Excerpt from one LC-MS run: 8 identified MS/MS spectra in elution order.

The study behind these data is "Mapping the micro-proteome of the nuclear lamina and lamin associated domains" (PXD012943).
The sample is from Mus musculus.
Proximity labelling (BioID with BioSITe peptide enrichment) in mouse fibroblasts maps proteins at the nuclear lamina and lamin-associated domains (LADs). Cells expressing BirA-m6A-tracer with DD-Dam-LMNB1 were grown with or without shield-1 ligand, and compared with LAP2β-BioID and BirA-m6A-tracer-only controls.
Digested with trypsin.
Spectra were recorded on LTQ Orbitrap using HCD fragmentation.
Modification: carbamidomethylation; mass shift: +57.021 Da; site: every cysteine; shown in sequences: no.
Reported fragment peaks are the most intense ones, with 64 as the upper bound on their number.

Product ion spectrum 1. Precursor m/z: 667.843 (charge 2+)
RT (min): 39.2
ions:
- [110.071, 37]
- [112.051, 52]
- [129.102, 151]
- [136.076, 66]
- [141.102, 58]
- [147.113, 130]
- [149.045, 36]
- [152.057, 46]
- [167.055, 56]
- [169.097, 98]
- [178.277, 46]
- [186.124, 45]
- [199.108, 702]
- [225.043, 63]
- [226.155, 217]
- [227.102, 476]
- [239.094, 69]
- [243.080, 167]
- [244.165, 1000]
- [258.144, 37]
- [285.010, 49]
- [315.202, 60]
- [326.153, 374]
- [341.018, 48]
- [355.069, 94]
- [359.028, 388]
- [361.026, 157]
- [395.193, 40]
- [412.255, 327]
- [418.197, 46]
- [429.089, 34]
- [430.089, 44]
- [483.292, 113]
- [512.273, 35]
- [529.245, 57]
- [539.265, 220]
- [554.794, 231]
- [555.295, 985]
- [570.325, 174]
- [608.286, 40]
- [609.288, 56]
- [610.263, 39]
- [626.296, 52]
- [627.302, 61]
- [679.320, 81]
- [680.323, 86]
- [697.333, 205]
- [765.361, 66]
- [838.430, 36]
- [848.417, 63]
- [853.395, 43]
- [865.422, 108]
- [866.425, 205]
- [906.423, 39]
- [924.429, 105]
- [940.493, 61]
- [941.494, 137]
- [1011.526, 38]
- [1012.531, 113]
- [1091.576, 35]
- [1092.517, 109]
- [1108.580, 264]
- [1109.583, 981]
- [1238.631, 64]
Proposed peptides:
1. PEPSK[Biotin]SAPAPK 90%
Measured neutral mass: 1333.671 Da
Peak identities: 147.113 [y1], 244.165 [y2], 315.202 [y3], 412.255 [y4], 483.292 [y5], 570.325 [y6], 1011.526 [y8], 1108.580 [y9], 554.794 [y9++], 227.102 [b2], 765.361 [b5], 129.102 [y1-H2O], 226.155 [y2-H2O], 199.108 [a2], 529.245 [int(SK[Biotin]S)], 539.265 [int(PSK[Biotin])], 626.296 [int(PSK[Biotin]S)], 697.333 [int(PSK[Biotin]SA)]

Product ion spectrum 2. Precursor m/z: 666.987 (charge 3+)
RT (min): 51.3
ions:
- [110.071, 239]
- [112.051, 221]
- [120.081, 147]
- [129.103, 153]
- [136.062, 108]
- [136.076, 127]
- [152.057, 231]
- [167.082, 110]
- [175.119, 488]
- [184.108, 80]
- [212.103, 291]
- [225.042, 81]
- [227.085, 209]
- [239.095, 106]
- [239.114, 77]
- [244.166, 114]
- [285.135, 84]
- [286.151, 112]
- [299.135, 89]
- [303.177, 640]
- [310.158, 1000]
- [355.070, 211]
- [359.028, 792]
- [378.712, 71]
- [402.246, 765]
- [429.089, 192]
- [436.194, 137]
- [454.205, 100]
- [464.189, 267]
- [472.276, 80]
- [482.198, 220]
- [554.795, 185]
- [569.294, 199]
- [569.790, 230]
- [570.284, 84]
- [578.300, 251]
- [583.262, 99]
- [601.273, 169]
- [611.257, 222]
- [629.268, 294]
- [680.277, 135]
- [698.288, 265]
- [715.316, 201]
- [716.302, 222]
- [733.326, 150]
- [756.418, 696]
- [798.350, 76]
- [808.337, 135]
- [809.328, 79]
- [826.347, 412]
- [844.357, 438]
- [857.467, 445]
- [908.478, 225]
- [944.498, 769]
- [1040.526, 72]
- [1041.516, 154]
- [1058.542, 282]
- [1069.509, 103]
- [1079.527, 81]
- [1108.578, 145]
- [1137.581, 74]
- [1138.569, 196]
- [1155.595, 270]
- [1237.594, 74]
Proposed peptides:
1. ENTHFSQPNSTK[Biotin]VQR 90%
Measured neutral mass: 1997.939 Da
Peak identities: 175.119 [y1], 303.177 [y2], 402.246 [y3], 756.418 [y4], 378.712 [y4++], 857.467 [y5], 944.498 [y6], 1058.542 [y7], 1155.595 [y8], 578.300 [y8++], 482.198 [b4], 629.268 [b5], 716.302 [b6], 844.357 [b7], 286.151 [y2-NH3], 1040.526 [y7-H2O], 1041.516 [y7-NH3], 1137.581 [y8-H2O], 1138.569 [y8-NH3], 569.294 [y8-H2O++], 569.790 [y8-NH3++], 464.189 [b4-H2O], 611.257 [b5-H2O], 698.288 [b6-H2O], 826.347 [b7-H2O], 454.205 [a4], 601.273 [a5], 184.108 [int(PN-CO)], 212.103 [int(PN)], 239.114 [int(TH)], 285.135 [int(HF)], 299.135 [int(PNS)], 110.071 [H immonium], 120.081 [F immonium]

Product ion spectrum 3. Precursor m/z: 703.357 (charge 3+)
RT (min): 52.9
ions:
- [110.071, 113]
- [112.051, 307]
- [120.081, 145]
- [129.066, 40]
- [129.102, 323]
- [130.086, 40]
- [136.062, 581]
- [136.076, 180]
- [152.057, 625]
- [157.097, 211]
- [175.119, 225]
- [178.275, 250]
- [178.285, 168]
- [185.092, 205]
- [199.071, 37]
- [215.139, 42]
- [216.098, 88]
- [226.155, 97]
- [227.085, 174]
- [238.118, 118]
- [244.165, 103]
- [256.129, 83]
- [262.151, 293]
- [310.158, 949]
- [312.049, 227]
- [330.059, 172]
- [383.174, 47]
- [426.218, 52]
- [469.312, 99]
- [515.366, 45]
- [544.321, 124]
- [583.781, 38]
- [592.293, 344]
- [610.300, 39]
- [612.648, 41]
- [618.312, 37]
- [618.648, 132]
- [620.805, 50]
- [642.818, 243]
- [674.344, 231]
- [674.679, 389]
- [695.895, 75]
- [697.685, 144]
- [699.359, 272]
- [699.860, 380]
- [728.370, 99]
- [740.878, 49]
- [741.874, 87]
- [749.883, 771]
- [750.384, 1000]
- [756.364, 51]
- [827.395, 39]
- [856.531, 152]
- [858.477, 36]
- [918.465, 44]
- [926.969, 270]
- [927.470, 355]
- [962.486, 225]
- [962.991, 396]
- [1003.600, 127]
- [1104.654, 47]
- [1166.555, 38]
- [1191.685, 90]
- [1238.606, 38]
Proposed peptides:
1. SPAK[Biotin]TITPQNAPREESR 90%
Measured neutral mass: 2107.049 Da
Peak identities: 175.119 [y1], 262.151 [y2], 592.293 [y10++], 642.818 [y11++], 699.359 [y12++], 749.883 [y13++], 926.969 [y14++], 618.312 [y14+++], 962.486 [y15++], 674.344 [y16+++], 185.092 [b2], 256.129 [b3], 610.300 [b4], 756.364 [y6-NH3], 827.395 [y7-NH3], 1166.555 [y10-NH3], 583.781 [y10-NH3++], 740.878 [y13-H2O++], 238.118 [b3-H2O], 157.097 [a2], 697.685 [precursor-NH3+++], 674.679 [y16+++ iso1], 699.860 [y12++ iso1], 750.384 [y13++ iso1], 927.470 [y14++ iso1], 962.991 [y15++ iso1]

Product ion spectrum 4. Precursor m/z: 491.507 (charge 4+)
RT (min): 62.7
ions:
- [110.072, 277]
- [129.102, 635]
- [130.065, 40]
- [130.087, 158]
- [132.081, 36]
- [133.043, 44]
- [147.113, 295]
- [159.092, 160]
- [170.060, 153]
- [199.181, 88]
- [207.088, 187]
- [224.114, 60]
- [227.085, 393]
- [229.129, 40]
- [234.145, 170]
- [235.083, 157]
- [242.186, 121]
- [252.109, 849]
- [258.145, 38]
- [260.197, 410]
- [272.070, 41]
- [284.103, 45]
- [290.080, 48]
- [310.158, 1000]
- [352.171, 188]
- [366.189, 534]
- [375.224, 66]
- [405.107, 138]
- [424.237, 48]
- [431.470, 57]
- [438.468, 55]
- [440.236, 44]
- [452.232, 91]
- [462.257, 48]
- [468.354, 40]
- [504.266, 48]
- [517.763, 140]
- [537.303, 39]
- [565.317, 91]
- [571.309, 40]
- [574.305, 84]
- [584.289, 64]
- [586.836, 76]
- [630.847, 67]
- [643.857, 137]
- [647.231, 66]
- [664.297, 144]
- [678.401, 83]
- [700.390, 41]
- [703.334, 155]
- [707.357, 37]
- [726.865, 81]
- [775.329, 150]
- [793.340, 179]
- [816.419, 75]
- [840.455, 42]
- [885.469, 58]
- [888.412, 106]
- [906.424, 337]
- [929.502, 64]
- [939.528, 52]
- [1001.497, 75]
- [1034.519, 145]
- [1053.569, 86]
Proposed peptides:
1. HNPK[Biotin]ILKLECEDIK 90%
Measured neutral mass: 1961.999 Da
Peak identities: 147.113 [y1], 260.197 [y2], 375.224 [y3], 504.266 [y4], 664.297 [y5], 793.340 [y6], 906.424 [y7], 1034.519 [y8], 517.763 [y8++], 574.305 [y9++], 630.847 [y10++], 571.309 [y12+++], 252.109 [b2], 703.334 [b4], 352.171 [b4++], 816.419 [b5], 929.502 [b6], 129.102 [y1-H2O], 130.087 [y1-NH3], 242.186 [y2-H2O], 775.329 [y6-H2O], 888.412 [y7-H2O], 235.083 [b2-NH3], 224.114 [a2], 272.070 [int(EC-H2O)], 290.080 [int(EC)], 405.107 [int(CED)], 424.237 [int(PK[Biotin]-CO)], 452.232 [int(PK[Biotin])], 468.354 [int(ILKL)], 565.317 [int(PK[Biotin]I)], 678.401 [int(PK[Biotin]IL)], 110.072 [H immonium], 133.043 [C(cam) immonium]

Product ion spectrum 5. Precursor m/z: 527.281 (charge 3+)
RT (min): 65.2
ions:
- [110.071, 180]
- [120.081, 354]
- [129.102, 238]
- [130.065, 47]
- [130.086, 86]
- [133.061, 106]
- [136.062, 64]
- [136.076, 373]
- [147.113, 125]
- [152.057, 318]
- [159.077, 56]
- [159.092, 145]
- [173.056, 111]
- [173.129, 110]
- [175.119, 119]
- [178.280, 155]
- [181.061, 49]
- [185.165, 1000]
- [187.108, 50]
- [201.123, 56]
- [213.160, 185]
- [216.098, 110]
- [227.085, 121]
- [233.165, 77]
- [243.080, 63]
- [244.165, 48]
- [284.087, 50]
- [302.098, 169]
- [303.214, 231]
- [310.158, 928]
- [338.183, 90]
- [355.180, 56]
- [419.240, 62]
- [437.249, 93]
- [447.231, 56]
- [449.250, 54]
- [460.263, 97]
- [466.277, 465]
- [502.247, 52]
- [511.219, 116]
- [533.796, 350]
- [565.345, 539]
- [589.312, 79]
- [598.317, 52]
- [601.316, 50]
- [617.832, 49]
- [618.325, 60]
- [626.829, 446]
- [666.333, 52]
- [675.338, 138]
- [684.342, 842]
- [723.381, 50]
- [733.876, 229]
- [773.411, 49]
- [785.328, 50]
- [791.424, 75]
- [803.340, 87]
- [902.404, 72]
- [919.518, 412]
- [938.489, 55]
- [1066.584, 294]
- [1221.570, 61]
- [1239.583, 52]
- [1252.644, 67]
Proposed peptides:
1. LVDGEFK[Biotin]VYRK 90%
Measured neutral mass: 1578.821 Da
Peak identities: 147.113 [y1], 303.214 [y2], 466.277 [y3], 565.345 [y4], 919.518 [y5], 460.263 [y5++], 1066.584 [y6], 533.796 [y6++], 598.317 [y7++], 1252.644 [y8], 626.829 [y8++], 684.342 [y9++], 733.876 [y10++], 213.160 [b2], 129.102 [y1-H2O], 130.086 [y1-NH3], 449.250 [y3-NH3], 589.312 [y7-H2O++], 675.338 [y9-H2O++], 185.165 [a2], 173.056 [int(DG)], 284.087 [int(DGE-H2O)], 302.098 [int(DGE)], 419.240 [int(VYR)], 502.247 [int(FK[Biotin])], 601.316 [int(FK[Biotin]V)], 773.411 [int(K[Biotin]VYR)], 120.081 [F immonium], 136.076 [Y immonium]

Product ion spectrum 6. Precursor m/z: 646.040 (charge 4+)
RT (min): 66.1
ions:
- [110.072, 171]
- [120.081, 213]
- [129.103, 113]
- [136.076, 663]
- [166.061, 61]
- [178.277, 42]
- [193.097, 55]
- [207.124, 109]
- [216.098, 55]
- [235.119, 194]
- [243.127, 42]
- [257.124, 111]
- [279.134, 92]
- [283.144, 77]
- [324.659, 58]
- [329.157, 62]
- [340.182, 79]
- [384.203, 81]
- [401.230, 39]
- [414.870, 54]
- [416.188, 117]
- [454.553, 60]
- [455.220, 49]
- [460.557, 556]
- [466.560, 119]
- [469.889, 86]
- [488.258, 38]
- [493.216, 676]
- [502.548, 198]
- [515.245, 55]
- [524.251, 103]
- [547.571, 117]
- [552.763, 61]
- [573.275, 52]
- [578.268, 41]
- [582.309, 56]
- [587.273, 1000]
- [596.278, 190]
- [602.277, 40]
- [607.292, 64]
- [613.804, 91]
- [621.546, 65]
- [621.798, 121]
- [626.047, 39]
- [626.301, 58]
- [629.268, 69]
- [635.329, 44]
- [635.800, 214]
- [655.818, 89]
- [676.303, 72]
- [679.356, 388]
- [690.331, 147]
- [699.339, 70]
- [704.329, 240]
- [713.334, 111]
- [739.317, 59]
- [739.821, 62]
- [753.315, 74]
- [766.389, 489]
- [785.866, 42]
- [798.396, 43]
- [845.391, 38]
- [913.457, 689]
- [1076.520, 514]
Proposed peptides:
1. GRDSPYQSRGS[Phospho]PHYFSPFRPY 95%
Measured neutral mass: 2580.131 Da
Peak identities: 279.134 [y2], 582.309 [y4], 679.356 [y5], 340.182 [y5++], 766.389 [y6], 913.457 [y7], 1076.520 [y8], 607.292 [y9++], 655.818 [y10++], 739.317 [y11++], 493.216 [y11+++], 329.157 [b3], 416.188 [b4], 257.124 [b5++], 676.303 [b6], 524.251 [b9++], 552.763 [b10++], 753.315 [b13++], 502.548 [b13+++], 283.144 [y4-NH3++], 690.331 [y11-H3PO4++], 515.245 [b9-H2O++], 587.273 [b11-H3PO4++], 635.800 [b12-H3PO4++], 704.329 [b13-H3PO4++], 785.866 [b14-H3PO4++], 621.546 [precursor-H3PO4++++], 207.124 [int(PH-CO)], 216.098 [int(QS)], 235.119 [int(PH)], 401.230 [int(PFR)], 488.258 [int(SPFR)], 110.072 [H immonium], 120.081 [F immonium], 136.076 [Y immonium], 621.798 [precursor-H3PO4++++ iso1], 739.821 [y11++ iso1]

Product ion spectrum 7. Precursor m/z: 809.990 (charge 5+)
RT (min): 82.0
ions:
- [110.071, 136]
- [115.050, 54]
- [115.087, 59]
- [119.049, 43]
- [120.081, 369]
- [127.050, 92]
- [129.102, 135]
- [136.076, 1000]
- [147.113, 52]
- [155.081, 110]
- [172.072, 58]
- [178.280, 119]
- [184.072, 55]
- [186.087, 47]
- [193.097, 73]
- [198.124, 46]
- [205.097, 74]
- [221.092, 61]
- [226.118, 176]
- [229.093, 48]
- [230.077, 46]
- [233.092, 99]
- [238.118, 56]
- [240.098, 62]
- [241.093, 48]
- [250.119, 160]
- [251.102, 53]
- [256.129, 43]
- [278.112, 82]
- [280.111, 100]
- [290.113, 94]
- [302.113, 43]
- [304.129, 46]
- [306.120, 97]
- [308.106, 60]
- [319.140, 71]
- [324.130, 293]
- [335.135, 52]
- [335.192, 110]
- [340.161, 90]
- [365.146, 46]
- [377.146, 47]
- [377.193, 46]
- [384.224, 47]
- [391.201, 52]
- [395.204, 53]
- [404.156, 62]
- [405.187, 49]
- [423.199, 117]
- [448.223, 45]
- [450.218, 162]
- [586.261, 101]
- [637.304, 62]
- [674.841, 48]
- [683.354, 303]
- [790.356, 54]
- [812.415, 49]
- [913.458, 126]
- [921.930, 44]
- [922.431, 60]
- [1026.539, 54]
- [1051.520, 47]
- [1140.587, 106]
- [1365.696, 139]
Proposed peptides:
1. EGHVYGFGLSNYHQLGTPGTGSCFIPQNLTSFKN[Deamidated]STK at M+1 90%
Measured neutral mass: 4044.914 Da (M+1 peak)
Peak identities: 147.113 [y1], 335.192 [y3], 450.218 [y4], 812.415 [y7], 913.458 [y8], 1026.539 [y9], 1140.587 [y10], 1365.696 [y12], 683.354 [y12++], 324.130 [b3], 423.199 [b4], 586.261 [b5], 790.356 [b7], 129.102 [y1-H2O], 674.841 [y12-NH3++], 306.120 [b3-H2O], 405.187 [b4-H2O], 921.930 [b17-H2O++], 395.204 [a4], 155.081 [int(PG)], 193.097 [int(YG-CO)], 198.124 [int(PQ-CO)], 205.097 [int(GF)], 221.092 [int(YG)], 226.118 [int(PQ)], 238.118 [int(GTP-H2O)], 250.119 [int(NY-CO)], 256.129 [int(GTP)], 278.112 [int(NY)], 280.111 [int(CF-CO)], 308.106 [int(CF)], 340.161 [int(PQN)], 365.146 [int(SNY)], 110.071 [H immonium], 120.081 [F immonium], 136.076 [Y immonium], 922.431 [b17-H2O++ iso1]

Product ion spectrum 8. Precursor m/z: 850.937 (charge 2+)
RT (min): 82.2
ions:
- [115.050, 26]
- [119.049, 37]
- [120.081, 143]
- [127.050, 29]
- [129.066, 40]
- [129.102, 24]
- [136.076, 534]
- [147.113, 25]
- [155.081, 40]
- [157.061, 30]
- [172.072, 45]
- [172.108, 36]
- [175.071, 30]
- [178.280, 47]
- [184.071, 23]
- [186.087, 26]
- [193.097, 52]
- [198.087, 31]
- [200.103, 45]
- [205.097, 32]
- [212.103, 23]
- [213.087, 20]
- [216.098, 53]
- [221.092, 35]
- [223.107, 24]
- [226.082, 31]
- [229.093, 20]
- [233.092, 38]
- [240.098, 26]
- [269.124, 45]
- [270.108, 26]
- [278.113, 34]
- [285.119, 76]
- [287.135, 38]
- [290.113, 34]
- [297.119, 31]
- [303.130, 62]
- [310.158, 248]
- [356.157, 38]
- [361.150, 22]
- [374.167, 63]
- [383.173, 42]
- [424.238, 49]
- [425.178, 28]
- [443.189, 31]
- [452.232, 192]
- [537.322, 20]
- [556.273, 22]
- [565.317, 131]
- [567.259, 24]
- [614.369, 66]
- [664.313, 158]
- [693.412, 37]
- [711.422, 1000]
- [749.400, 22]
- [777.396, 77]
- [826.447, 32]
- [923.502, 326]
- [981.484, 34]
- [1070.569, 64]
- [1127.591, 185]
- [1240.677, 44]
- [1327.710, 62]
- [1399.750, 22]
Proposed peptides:
1. SSQASLGFPDPK[Biotin]LK 90%
Measured neutral mass: 1699.859 Da
Peak identities: 147.113 [y1], 614.369 [y3], 711.422 [y4], 826.447 [y5], 923.502 [y6], 1070.569 [y7], 1127.591 [y8], 1240.677 [y9], 1327.710 [y10], 175.071 [b2], 303.130 [b3], 374.167 [b4], 129.102 [y1-H2O], 693.412 [y4-H2O], 157.061 [b2-H2O], 285.119 [b3-H2O], 356.157 [b4-H2O], 443.189 [b5-H2O], 556.273 [b6-H2O], 172.108 [int(QA-CO)], 198.087 [int(SQ-H2O)], 200.103 [int(QA)], 205.097 [int(GF)], 213.087 [int(PD)], 216.098 [int(SQ)], 269.124 [int(SQA-H2O)], 287.135 [int(SQA)], 424.238 [int(PK[Biotin]-CO)], 452.232 [int(PK[Biotin])], 565.317 [int(PK[Biotin]L)], 567.259 [int(DPK[Biotin])], 664.313 [int(PDPK[Biotin])], 777.396 [int(PDPK[Biotin]L)], 120.081 [F immonium]